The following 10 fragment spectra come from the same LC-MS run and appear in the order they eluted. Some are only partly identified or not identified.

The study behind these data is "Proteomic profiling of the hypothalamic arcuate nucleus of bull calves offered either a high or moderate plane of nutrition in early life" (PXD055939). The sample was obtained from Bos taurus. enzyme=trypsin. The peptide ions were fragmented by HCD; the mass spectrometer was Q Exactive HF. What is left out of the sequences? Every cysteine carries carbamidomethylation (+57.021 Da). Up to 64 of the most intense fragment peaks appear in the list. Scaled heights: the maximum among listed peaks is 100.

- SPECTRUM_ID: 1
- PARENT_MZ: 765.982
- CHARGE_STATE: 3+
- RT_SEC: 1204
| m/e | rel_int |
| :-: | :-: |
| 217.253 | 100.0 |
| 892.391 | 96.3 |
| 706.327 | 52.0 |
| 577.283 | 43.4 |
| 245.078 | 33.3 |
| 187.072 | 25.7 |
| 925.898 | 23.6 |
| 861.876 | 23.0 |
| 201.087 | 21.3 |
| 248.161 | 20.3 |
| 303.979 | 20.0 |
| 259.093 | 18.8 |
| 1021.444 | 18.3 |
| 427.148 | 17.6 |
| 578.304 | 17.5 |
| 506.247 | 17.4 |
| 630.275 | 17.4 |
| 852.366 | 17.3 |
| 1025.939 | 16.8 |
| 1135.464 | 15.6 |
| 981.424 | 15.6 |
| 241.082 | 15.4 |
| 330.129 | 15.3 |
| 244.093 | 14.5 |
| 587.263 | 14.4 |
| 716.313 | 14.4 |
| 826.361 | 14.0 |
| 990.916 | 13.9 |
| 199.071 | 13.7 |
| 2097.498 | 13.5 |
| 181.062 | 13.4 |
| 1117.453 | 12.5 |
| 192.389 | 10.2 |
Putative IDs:
* EDAEEAKEEEGGEGEEAEETK picked at isotope +1, 0.90
Monoisotopic mass: 2293.9194 Da
Fragment ions: 248.161 y2, 506.247 y4, 577.283 y5, 706.327 y6, 892.391 y8, 1021.444 y9, 925.898 y17^2, 1025.939 y19^2, 245.078 b2, 852.366 y16-18^2, 427.148 b4-18, 187.072 int DA, 201.087 int AE, 241.082 int EE-18, 244.093 int EGG, 259.093 int EE, 330.129 int AEE

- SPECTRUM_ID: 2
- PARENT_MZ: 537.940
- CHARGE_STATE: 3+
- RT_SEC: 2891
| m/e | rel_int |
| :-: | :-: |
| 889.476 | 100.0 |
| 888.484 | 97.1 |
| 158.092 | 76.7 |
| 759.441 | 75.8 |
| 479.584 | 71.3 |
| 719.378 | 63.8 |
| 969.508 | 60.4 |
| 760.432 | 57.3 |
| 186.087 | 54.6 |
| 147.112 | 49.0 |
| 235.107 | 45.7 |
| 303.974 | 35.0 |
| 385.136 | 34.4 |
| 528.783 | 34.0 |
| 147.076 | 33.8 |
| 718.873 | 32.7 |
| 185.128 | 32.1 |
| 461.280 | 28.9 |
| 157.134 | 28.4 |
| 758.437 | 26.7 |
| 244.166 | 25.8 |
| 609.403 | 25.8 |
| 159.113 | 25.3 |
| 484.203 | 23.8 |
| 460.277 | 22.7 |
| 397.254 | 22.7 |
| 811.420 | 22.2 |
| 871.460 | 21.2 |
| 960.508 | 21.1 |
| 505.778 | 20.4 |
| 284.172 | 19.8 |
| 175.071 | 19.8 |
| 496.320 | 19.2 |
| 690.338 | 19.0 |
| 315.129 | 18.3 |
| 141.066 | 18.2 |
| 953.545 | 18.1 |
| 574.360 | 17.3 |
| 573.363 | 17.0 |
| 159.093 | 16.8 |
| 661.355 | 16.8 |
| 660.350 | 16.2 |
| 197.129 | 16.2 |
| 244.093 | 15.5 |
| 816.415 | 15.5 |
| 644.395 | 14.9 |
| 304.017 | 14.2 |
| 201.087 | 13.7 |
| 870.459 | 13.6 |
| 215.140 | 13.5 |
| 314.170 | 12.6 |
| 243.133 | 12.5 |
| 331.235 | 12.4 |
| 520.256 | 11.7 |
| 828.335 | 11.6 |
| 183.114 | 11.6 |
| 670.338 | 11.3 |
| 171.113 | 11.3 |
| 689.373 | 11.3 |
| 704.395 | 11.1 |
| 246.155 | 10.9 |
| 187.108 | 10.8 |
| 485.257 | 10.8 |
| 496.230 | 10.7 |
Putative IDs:
* SSPGDDVSEQLVIHK picked at isotope +1, 0.90
Monoisotopic mass: 1609.7948 Da
Fragment ions: 147.112 y1, 284.172 y2, 397.254 y3, 496.320 y4, 609.403 y5, 953.545 y8, 670.338 y12^2, 718.873 y13^2, 479.584 y13^3, 175.071 b2, 147.076 a2, 719.378 y13^2 isotope

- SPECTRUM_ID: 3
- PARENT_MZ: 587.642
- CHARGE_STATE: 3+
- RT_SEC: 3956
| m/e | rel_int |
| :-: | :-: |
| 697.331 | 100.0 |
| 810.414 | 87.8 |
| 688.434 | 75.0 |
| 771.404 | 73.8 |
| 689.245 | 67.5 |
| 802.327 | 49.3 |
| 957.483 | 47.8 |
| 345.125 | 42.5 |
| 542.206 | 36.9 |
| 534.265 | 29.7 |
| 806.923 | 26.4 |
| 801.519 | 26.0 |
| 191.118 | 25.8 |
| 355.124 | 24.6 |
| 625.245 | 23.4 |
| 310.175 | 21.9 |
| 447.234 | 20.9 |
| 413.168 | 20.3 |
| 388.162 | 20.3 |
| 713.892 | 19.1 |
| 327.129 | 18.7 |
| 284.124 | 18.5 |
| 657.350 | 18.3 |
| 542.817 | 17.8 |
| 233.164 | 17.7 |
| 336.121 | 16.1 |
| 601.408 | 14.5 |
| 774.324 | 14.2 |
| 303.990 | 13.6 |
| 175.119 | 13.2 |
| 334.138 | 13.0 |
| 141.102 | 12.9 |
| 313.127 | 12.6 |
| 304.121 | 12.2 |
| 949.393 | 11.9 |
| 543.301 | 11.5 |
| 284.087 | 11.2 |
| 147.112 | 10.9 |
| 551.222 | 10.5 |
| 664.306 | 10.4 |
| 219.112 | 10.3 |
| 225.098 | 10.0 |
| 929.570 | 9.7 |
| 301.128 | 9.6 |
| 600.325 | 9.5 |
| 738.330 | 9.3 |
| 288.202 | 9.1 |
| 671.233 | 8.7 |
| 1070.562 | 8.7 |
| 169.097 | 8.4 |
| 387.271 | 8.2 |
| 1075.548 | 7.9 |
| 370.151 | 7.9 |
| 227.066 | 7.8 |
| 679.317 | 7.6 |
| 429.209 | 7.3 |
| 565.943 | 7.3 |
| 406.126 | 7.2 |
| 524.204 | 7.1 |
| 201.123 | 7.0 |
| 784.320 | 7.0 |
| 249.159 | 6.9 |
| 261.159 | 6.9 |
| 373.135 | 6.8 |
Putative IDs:
* FADLNDAAARNAELLR picked at isotope +1, 0.99
Monoisotopic mass: 1758.9013 Da
Fragment ions: 175.119 y1, 288.202 y2, 542.817 y10^2, 600.325 y11^2, 657.350 y12^2, 713.892 y13^2, 771.404 y14^2, 806.923 y15^2, 219.112 b2, 334.138 b3, 429.209 b4-18, 191.118 a2

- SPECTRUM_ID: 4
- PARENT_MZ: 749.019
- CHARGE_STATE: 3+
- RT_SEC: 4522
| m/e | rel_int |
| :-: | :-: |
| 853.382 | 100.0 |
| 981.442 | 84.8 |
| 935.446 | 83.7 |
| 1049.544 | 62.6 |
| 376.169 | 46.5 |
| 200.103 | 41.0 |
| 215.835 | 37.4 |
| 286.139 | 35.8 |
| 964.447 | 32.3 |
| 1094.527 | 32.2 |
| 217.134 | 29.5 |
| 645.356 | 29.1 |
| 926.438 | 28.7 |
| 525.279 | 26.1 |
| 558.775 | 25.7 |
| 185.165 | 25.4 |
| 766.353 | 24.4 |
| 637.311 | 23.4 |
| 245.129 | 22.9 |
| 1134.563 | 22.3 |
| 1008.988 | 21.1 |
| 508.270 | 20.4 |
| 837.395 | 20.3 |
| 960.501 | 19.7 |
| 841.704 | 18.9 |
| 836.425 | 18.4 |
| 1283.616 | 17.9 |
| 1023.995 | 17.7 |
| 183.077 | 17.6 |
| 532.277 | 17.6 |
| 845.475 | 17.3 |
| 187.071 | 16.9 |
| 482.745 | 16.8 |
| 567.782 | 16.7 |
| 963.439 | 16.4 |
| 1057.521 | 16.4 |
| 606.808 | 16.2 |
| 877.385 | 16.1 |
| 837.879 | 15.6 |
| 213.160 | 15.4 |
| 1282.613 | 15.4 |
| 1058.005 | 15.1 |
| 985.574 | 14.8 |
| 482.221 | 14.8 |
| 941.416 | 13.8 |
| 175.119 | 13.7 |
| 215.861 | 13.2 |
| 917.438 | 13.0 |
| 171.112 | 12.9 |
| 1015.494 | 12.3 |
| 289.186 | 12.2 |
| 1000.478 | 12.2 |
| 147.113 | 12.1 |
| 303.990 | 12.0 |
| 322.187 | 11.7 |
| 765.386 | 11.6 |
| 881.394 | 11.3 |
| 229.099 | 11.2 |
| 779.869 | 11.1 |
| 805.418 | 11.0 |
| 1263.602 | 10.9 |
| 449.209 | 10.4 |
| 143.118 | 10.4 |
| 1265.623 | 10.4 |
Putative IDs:
* MPFPVN[Deamidated]HGTSSEDSLLQDAAK, 0.98
Monoisotopic mass: 2244.0369 Da
Fragment ions: 147.113 y1, 289.186 y3, 532.277 y5, 645.356 y6, 845.475 y8, 960.501 y9, 1263.602 y12, 779.869 y15^2, 837.395 y16^2, 935.446 y18^2, 1008.988 y19^2, 1057.521 y20^2, 229.099 b2, 376.169 b3, 881.394 b8, 926.438 y18-18^2, 1000.478 y19-17^2, 964.447 b9-18

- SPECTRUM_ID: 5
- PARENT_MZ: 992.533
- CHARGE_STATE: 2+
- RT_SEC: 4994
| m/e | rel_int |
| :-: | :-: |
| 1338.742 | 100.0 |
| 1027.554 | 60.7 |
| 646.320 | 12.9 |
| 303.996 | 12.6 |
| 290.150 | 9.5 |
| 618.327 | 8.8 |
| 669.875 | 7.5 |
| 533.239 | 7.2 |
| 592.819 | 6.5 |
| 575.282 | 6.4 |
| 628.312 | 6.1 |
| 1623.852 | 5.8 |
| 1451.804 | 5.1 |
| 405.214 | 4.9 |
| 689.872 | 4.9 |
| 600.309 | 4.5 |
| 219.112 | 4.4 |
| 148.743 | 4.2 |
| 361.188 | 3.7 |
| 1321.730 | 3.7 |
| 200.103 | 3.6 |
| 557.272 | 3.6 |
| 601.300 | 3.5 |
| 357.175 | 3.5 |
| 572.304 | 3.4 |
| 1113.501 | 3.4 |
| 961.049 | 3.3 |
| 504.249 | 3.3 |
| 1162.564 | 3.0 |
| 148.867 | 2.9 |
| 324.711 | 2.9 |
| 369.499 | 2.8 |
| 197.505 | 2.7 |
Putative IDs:
* FAAAN[Deamidated]GIPTIPGQQLVTER, 0.85
Monoisotopic mass: 1983.0425 Da
Fragment ions: 405.214 y3, 1027.554 y9, 1338.742 y12, 669.875 y12^2, 219.112 b2, 290.150 b3, 361.188 b4, 533.239 b6, 646.320 b7, 628.312 b7-18, 618.327 a7, 357.175 int AN[Deamidated]GI

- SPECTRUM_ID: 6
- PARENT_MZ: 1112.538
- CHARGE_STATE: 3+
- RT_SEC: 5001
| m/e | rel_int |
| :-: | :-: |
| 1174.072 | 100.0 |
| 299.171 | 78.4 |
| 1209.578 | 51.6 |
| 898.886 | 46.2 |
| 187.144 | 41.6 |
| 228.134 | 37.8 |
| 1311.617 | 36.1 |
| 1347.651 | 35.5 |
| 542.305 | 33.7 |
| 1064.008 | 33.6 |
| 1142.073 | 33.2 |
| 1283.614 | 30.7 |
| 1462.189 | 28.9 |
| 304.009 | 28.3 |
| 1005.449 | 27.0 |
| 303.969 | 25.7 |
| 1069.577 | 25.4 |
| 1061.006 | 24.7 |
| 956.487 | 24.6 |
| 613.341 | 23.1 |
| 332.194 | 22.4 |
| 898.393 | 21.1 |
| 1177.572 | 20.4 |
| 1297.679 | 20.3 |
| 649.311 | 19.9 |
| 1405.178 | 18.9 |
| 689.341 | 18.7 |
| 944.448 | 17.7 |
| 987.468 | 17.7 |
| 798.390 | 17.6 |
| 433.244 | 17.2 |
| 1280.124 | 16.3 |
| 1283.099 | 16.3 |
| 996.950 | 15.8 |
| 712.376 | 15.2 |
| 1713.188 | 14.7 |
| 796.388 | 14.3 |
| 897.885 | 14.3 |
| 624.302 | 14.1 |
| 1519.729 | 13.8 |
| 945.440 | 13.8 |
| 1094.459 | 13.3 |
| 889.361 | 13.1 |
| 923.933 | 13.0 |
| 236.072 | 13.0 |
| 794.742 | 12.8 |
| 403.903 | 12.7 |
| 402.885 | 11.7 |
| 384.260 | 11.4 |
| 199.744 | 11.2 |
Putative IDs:
* VQALNDAGFAPEPAAVMGHSGEDLPM[Oxidation]VAPGNVR picked at isotope +2, 0.75
* VQALNDAGFAPEPAAVMGHSGEDLP[Oxidation]MVAPGNVR picked at isotope +2, 0.10
Fragment ions (top candidate): 542.305 y5, 613.341 y6, 956.487 y9, 1069.577 y10, 1061.006 y21^2, 1174.072 y23^2, 1209.578 y24^2, 1283.099 y25^2, 228.134 b2, 299.171 b3, 712.376 b7, 1311.617 b26^2, 624.302 b6-17

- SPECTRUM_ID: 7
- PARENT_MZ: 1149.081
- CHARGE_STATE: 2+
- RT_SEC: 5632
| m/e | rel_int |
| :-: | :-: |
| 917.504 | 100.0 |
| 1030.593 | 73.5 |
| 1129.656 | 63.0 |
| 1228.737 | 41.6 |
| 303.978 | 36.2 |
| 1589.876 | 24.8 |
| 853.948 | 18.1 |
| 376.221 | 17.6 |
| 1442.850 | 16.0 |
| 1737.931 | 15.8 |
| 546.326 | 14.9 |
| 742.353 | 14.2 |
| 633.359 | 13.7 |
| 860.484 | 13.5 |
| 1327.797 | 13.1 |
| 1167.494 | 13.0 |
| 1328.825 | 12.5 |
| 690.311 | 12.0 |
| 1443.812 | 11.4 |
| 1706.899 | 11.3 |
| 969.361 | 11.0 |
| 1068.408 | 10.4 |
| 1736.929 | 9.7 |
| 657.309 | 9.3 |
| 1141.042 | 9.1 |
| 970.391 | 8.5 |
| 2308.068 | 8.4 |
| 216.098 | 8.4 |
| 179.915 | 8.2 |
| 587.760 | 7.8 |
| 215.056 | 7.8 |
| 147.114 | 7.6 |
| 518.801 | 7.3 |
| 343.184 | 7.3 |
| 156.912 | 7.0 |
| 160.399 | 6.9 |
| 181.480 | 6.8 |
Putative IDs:
* TSDAGQM[Oxidation]FDVVVIGGGISGLSAAK picked at isotope +1, 0.99
Monoisotopic mass: 2295.1417 Da
Fragment ions: 147.114 y1, 376.221 y4, 546.326 y6, 633.359 y7, 860.484 y10, 917.504 y11, 1030.593 y12, 1129.656 y13, 1228.737 y14, 1327.797 y15, 1442.850 y16, 1589.876 y17, 1736.929 y18, 969.361 b9, 1167.494 b11, 1737.931 y18 isotope

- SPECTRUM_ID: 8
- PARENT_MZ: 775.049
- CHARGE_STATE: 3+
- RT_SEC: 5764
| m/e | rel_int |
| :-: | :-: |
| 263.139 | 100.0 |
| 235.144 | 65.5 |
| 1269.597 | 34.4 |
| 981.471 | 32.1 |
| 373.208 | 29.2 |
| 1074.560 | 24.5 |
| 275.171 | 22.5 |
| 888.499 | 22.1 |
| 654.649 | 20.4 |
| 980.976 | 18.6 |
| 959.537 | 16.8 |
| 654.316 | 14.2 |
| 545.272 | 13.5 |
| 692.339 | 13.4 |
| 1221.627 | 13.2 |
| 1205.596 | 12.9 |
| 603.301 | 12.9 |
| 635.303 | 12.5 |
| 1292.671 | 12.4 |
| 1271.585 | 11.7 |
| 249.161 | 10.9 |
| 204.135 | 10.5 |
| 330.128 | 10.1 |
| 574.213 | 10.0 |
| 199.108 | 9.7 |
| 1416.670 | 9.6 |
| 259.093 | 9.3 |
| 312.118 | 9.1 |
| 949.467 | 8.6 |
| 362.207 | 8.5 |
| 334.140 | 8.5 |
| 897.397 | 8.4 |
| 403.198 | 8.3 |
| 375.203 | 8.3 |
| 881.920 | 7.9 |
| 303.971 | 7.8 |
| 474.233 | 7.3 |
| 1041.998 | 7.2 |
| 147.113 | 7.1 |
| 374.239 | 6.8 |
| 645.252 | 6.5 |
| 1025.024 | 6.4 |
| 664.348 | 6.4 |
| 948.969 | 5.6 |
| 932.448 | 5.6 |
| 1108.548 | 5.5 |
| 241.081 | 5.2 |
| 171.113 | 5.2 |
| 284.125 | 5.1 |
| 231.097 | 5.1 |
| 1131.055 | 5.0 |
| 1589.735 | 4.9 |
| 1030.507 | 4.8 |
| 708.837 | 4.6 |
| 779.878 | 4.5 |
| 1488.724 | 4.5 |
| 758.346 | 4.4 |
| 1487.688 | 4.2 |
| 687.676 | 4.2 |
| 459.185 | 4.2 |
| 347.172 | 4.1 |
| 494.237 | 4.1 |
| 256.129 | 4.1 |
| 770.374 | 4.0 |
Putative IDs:
* VYVPTGFAAFPCELM[Oxidation]HLPEK picked at isotope +1, 0.95
Monoisotopic mass: 2321.1224 Da
Fragment ions: 147.113 y1, 373.208 y3, 1269.597 y10, 635.303 y10^2, 1416.670 y11, 708.837 y11^2, 1487.688 y12, 779.878 y13^2, 881.920 y15^2, 932.448 y16^2, 980.976 y17^2, 654.316 y17^3, 1030.507 y18^2, 263.139 b2, 362.207 b3, 1108.548 y9-64, 1205.596 y10-64, 603.301 y10-64^2, 948.969 y17-64^2, 235.144 a2, 171.113 int PT-28, 199.108 int PT, 256.129 int PTG, 347.172 int GFAA, 403.198 int PTGF, 474.233 int PTGFA, 545.272 int PTGFAA, 654.649 y17^3 isotope, 949.467 y17-64^2 isotope, 981.471 y17^2 isotope

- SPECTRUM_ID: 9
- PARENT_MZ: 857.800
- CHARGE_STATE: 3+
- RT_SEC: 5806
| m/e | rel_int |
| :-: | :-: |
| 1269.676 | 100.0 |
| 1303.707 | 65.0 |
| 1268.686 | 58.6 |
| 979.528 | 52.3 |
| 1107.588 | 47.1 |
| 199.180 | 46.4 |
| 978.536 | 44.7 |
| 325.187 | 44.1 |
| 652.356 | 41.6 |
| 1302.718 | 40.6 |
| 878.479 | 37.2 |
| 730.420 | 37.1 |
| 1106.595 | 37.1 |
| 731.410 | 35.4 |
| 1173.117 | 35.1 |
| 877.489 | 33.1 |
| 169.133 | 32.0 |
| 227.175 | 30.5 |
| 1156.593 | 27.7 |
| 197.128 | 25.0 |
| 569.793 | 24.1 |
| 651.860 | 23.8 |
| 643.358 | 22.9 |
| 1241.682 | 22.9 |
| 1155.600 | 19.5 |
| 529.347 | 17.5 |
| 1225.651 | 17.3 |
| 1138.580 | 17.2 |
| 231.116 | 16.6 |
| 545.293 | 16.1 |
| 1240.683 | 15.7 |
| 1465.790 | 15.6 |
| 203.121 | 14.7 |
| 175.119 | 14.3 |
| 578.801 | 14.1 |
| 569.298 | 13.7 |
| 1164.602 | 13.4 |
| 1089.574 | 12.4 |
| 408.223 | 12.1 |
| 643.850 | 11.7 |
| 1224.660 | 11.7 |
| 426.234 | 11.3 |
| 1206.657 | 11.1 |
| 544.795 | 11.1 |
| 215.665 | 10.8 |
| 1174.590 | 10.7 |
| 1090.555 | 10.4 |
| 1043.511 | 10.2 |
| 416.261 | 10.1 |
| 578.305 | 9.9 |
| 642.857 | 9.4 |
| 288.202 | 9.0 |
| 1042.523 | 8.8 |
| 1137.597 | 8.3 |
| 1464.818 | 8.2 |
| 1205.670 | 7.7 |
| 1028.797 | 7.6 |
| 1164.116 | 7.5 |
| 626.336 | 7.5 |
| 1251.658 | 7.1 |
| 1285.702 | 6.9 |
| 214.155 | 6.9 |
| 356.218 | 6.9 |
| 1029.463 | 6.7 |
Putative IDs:
* LLEGEEN[Deamidated]RITIPVQTFSNLQIR, 0.70
* LLEGEENRITIPVQTFSN[Deamidated]LQIR, 0.10
* LLEGEENRITIPVQ[Deamidated]TFSNLQIR, 0.05
Fragment ions (top candidate): 175.119 y1, 288.202 y2, 416.261 y3, 529.347 y4, 730.420 y6, 877.489 y7, 978.536 y8, 1106.595 y9, 1205.670 y10, 1302.718 y11, 651.860 y11^2, 1173.117 y20^2, 227.175 b2, 356.218 b3, 1156.593 b10, 578.801 b10^2, 1269.676 b11, 1465.790 b13, 1089.574 y9-17, 544.795 y9-18^2, 545.293 y9-17^2, 1285.702 y11-17, 642.857 y11-18^2, 1164.602 y20-17^2, 1138.580 b10-18, 569.793 b10-18^2, 1251.658 b11-18, 626.336 b11-18^2, 199.180 a2, 1241.682 a11, 169.133 int PV-28, 197.128 int PV, 325.187 int PVQ, 426.234 int PVQT

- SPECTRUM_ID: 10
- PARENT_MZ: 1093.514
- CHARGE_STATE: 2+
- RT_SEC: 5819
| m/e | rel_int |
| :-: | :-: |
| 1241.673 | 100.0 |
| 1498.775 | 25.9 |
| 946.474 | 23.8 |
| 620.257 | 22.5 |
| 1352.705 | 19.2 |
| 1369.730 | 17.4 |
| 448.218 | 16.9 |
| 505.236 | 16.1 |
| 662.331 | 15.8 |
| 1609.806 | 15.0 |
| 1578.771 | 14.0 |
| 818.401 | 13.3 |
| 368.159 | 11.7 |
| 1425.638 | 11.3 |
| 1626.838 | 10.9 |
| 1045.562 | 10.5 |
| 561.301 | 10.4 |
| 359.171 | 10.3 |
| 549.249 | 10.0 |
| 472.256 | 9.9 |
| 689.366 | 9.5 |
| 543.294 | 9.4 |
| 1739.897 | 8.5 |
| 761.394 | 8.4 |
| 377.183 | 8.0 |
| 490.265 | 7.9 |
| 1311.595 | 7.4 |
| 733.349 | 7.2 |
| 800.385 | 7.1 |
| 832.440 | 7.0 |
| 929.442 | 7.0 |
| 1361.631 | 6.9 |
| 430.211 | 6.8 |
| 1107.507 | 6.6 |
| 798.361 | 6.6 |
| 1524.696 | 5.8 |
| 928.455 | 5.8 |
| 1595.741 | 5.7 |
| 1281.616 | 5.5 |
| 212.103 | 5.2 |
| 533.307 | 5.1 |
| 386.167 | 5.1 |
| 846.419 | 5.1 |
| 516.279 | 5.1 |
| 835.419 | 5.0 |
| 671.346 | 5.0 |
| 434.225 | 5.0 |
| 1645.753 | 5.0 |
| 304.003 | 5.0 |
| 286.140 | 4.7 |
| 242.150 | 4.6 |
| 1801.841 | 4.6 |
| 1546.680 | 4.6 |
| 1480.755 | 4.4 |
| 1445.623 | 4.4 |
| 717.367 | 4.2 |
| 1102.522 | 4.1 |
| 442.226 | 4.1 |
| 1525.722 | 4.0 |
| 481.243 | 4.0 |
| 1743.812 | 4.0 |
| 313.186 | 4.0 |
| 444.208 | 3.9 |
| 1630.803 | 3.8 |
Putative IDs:
* GDSALFAVNGFNM[Oxidation]LIN[Deamidated]GGSER, 0.99
Monoisotopic mass: 2185.0110 Da
Fragment ions: 448.218 y4, 505.236 y5, 620.257 y6, 733.349 y7, 846.419 y8, 1107.507 y10, 1311.595 y12, 1425.638 y13, 1524.696 y14, 1595.741 y15, 928.455 y17^2, 444.208 b5, 761.394 b8, 430.211 y4-18, 286.140 int IN[Deamidated]G